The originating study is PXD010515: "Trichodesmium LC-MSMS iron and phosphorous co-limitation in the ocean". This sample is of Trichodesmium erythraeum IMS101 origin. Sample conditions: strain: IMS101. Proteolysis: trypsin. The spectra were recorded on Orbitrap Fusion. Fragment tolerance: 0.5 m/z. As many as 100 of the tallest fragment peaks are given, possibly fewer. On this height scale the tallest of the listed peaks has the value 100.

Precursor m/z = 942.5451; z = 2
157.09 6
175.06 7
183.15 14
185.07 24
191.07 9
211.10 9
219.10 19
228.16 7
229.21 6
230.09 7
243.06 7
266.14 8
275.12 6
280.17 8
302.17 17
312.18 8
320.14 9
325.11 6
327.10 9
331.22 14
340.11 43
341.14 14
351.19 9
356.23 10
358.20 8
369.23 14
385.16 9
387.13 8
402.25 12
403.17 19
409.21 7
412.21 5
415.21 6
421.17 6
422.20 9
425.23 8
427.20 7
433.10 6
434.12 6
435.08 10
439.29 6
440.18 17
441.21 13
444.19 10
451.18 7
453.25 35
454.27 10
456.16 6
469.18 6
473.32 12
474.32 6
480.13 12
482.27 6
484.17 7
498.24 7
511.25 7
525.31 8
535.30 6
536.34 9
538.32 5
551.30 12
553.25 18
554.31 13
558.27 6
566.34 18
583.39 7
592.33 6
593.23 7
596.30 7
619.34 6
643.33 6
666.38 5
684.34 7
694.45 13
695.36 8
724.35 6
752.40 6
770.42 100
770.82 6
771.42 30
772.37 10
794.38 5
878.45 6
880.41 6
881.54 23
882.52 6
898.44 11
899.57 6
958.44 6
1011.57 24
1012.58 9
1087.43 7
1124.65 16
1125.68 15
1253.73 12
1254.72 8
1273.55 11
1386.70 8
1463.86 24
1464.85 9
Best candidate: FATTPLELLQPSIAALAK
Confidence: confident, 99%
Not ruled out: -
Formula: C88H146N20O25
Mass error: -0.6 ppm
Cleavages seen: 11 of 17
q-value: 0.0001
Source protein: Aminoglycoside phosphotransferase domain-containing protein (Tery_0221, Q119W5)
Location: 294-311
Taxon: Trichodesmium erythraeum
Precursor neutral mass: 1883.076 Da
Assigned peaks: a2 191.07, b2 219.10, b3-H2O 302.17, b3 320.14, y3 331.22, y4-NH3 385.16, y4 402.25, b4-H2O 403.17, b4 421.17, y5-NH3 456.16, y5 473.32, y8-H2O 752.40, y8 770.42, y9-H2O 880.41, y9-NH3 881.54, y9-NH3 iso1 882.52, y9 898.44, y9 iso1 899.57, y10 1011.57, y10 iso1 1012.58, y11 1124.65, y12 1253.73, y12 iso1 1254.72, y14 1463.86, y14 iso1 1464.85